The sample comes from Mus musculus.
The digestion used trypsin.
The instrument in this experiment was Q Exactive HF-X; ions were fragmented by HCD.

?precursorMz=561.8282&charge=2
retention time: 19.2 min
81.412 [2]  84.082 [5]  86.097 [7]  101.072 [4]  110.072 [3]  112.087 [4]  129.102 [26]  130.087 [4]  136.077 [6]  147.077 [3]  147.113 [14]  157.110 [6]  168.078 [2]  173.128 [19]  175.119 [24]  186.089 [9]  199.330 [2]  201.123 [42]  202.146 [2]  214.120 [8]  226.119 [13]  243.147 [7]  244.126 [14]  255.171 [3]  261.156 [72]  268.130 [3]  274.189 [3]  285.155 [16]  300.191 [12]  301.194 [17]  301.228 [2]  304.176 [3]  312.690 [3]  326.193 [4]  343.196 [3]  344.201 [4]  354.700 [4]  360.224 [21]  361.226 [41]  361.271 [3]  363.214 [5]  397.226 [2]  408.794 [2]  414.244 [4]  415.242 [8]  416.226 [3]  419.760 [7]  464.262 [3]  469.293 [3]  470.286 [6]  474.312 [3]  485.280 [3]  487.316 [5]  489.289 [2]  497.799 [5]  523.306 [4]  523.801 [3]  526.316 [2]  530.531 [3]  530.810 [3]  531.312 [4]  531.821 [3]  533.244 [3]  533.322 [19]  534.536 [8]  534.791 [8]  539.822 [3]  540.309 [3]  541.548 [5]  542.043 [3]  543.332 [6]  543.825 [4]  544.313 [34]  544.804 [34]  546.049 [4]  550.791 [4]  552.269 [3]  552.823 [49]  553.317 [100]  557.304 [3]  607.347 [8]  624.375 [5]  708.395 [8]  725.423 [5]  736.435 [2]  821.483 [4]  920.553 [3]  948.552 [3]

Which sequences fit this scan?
{"QGVLTHGRVR": "99%"}

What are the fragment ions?
553.317 [prec-NH3(2+)], 552.823 [prec-H2O(2+)], 175.119 [y1], 285.155 [b3], 186.089 [b2], 607.347 [y5-NH3], 708.395 [y6-NH3], 86.097 [immonium L/I], 419.760 [y7(2+)], 157.110 [y1-H2O], 470.286 [y4-NH3], 624.375 [y5], 363.214 [y6(2+)], 497.799 [y9(2+)], 725.423 [y6], 487.316 [y4], 354.700 [y6-NH3(2+)], 112.087 [immonium R-NH3], 821.483 [y7-NH3], 101.072 [a1], 469.293 [y8(2+)], 948.552 [b9], 110.072 [immonium H], 920.553 [y8-NH3], 312.690 [y5(2+)], 274.189 [y2], 268.130 [b3-NH3], 304.176 [y5-NH3(2+)], 489.289 [y9-NH3(2+)], 168.078 [b2-H2O]

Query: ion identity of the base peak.
m/z 553.317: prec-NH3(2+), the whole peptide after loss of ammonia.